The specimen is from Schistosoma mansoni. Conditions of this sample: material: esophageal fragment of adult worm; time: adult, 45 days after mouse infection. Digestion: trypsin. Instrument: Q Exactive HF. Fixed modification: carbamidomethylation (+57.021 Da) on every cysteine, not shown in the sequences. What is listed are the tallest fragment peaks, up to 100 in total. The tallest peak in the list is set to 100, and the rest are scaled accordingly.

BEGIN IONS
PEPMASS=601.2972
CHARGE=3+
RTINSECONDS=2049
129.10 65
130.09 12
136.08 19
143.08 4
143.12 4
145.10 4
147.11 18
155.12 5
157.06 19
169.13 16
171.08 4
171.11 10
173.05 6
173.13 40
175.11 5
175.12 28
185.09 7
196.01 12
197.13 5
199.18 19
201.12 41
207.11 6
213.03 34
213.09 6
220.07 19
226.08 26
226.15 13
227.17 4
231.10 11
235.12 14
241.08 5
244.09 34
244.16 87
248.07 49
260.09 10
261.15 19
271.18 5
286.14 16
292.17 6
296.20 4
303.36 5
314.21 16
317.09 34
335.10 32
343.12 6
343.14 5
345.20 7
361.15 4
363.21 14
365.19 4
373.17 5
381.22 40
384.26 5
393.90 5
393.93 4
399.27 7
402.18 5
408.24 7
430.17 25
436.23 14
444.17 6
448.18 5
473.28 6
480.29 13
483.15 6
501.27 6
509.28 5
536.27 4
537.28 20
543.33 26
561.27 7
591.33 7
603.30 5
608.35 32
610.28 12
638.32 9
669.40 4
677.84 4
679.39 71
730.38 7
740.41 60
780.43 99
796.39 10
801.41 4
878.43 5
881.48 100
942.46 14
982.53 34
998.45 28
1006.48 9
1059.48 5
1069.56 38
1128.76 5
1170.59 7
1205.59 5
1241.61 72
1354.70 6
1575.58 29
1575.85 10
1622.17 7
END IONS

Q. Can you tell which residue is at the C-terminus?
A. K = lysine.

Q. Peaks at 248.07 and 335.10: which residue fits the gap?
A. That is a gap of 87.03, so it matches serine (S) (residue mass 87.03).

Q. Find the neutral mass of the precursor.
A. 1800.870 Da; that is (m/z − 1.00728) times 3.

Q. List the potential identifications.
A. {"SCSLIGDSTTTAQVHPK": "99%"}

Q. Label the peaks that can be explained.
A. 129.10 = y1-H2O; 130.09 = y1-NH3; 143.12 = int. IG-CO; 147.11 = y1; 171.11 = int. IG; 173.05 = int. GD; 173.13 = int. SL-CO; 199.18 = int. LI-CO; 201.12 = int. SL; 220.07 = a2; 226.15 = y2-H2O; 227.17 = int. LI; 235.12 = int. HP; 244.16 = y2; 248.07 = b2; 260.09 = int. GDS; 286.14 = int. IGD; 296.20 = int. SLI-H2O; 314.21 = int. SLI; 317.09 = b3-H2O; 335.10 = b3; 343.14 = int. CSL-H2O; 361.15 = int. CSL; 363.21 = y3-H2O; 365.19 = int. QVH; 373.17 = int. IGDS; 381.22 = y3; 430.17 = b4-H2O; 436.23 = int. AQVH; 448.18 = b4; 480.29 = y4; 561.27 = b5; 591.33 = y5-NH3; 608.35 = y5; 679.39 = y6; 780.43 = y7; 881.48 = y8; 982.53 = y9; 1069.56 = y10; 1241.61 = y12; 1354.70 = y13

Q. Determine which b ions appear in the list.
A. b2, b3, b4 and b5.

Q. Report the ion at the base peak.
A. It is y8 at m/z 881.48: the last 8 residues (TTAQVHPK), charge 1+.

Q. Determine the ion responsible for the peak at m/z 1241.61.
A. At m/z 1241.61: y12, corresponding to the last 12 residues (GDSTTTAQVHPK), charge 1+.